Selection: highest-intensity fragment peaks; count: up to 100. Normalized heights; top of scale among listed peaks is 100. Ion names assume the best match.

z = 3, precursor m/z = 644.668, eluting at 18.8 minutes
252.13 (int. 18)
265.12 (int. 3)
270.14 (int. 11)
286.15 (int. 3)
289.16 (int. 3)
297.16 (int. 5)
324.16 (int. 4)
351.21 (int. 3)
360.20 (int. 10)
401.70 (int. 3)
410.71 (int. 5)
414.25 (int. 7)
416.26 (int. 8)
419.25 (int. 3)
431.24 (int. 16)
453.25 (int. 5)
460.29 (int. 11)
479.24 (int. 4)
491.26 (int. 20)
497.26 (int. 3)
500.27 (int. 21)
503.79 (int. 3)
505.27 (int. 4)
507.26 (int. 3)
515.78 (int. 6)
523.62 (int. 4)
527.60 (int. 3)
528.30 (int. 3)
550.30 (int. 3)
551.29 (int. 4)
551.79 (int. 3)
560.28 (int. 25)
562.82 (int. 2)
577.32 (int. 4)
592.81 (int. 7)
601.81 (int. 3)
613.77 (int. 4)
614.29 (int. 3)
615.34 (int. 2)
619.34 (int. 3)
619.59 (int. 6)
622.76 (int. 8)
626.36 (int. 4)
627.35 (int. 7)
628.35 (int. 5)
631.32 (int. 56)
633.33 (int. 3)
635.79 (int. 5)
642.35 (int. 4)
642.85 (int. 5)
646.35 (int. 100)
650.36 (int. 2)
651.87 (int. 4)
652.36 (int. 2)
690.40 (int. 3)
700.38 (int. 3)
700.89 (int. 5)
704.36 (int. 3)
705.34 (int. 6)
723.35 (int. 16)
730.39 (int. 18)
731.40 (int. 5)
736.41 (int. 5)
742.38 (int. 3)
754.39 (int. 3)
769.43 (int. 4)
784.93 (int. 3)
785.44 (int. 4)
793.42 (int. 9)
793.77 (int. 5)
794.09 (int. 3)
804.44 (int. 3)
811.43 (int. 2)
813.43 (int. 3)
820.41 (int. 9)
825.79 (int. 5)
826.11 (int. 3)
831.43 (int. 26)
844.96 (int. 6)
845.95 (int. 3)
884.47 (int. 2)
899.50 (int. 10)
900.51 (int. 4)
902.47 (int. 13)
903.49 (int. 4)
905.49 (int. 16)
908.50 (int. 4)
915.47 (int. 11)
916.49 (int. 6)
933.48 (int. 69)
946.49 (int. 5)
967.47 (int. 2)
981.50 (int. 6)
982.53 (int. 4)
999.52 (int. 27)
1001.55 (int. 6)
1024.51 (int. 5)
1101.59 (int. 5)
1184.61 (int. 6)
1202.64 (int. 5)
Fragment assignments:
y(3)	360.20
y(4)	431.24
y(5)	560.28
y(6)	631.32
y(7)	730.39
y(8)	831.43
y(9)	902.47
y(10)	999.52
y(10) 2+	500.27
y(16) 2+	844.96
b(6)	723.35
b(7)	820.41
b(7) 2+	410.71
b(8)	933.48
b(9) 2+	515.78
b(10) 2+	551.29
b(11)	1202.64
b(11) 2+	601.81
y(2)-NH3	286.15
y(6)-NH3	614.29
y(8)-H2O	813.43
y(9)-H2O	884.47
y(10)-H2O	981.50
y(10)-H2O 2+	491.26
b(4)-H2O	479.24
b(6)-H2O	705.34
b(7)-H2O 2+	401.70
b(8)-H2O	915.47
b(9)-NH3 2+	507.26
b(11)-H2O	1184.61
b(11)-H2O 2+	592.81
b(12)-H2O 2+	642.35
b(14)-H2O 2+	742.38
a(8)	905.49
int PAT-H2O	252.13
int PAT	270.14
int PEP	324.16
int PRPEPL	690.40
Interpretation: ENPRPEPLPATVAEAGQR (very strong)
Explained intensity: 57% | Protein: Extensin-like protein (MXAN_0636, Q1DEL9) | Protein positions: 205-222 | Protein's organism: Myxococcus xanthus | Residues the ladder does not order: E1-N2, P3-E6, G16-R18

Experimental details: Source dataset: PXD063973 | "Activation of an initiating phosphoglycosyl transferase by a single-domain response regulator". Species sampled: Myxococcus xanthus DK 1622. Protease: trypsin. The fragmentation method was HCD, and the measurements were made on Orbitrap Exploris 480.